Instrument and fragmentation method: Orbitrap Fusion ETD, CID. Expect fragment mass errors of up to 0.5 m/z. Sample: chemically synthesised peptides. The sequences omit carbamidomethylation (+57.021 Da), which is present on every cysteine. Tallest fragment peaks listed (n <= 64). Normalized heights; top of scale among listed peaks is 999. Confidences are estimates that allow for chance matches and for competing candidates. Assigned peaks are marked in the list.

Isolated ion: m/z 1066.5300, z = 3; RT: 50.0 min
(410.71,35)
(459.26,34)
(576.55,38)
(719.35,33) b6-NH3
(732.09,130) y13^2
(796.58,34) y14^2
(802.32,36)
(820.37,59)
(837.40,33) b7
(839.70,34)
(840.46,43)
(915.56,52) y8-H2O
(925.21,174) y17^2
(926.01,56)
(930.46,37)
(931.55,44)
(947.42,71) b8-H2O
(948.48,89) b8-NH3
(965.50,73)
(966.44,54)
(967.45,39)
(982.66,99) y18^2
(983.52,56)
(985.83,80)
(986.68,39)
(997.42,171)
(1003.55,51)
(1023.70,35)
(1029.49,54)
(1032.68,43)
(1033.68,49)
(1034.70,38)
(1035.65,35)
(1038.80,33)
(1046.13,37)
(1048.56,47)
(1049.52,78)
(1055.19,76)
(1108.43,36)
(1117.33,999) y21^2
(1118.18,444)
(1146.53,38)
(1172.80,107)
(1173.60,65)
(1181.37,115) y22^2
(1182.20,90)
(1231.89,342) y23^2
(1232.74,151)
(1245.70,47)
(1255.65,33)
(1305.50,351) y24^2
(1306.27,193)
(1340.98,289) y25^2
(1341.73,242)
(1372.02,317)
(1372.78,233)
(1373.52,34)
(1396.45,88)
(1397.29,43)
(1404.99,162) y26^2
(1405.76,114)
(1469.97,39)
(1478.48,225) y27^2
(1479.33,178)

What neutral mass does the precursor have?
3196.568 Da [(m/z − 1.00728) × 3].

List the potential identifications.
NQFQAFTQPATDGLSEPDVFAIAPFRSSR
Match confidence: 99%
Also possible: none